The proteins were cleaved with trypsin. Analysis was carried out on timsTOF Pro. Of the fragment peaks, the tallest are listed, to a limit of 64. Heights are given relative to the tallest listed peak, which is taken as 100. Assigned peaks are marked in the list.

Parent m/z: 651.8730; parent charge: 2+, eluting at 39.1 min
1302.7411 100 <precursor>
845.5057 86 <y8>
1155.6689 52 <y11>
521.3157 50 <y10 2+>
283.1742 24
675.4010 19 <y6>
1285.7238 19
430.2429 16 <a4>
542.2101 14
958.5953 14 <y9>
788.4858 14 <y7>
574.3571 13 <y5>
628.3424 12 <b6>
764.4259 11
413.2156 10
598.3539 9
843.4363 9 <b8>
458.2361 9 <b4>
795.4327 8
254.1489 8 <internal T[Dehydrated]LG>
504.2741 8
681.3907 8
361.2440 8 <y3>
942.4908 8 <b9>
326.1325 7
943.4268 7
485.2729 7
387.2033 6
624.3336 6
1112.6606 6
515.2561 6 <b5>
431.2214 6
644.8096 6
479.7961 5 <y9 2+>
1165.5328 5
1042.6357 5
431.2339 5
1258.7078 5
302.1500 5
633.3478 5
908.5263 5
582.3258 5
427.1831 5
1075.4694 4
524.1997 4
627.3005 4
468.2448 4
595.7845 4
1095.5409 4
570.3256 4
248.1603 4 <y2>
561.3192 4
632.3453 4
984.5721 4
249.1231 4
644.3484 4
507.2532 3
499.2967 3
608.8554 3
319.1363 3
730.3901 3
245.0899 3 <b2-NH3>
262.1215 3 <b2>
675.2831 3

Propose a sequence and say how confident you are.
FNT[Dehydrated]LGLTNVITK - 0.90

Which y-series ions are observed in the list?
y2, y3, y5, y6, y7, y8, y9, y10 and y11.

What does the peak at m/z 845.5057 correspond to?
m/z 845.5057 = y8; the last 8 residues (GLTNVITK), charge 1+.

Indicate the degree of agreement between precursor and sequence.
Theoretical m/z 651.8744; mass error -2.2 ppm.

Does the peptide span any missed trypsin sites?
No missed sites.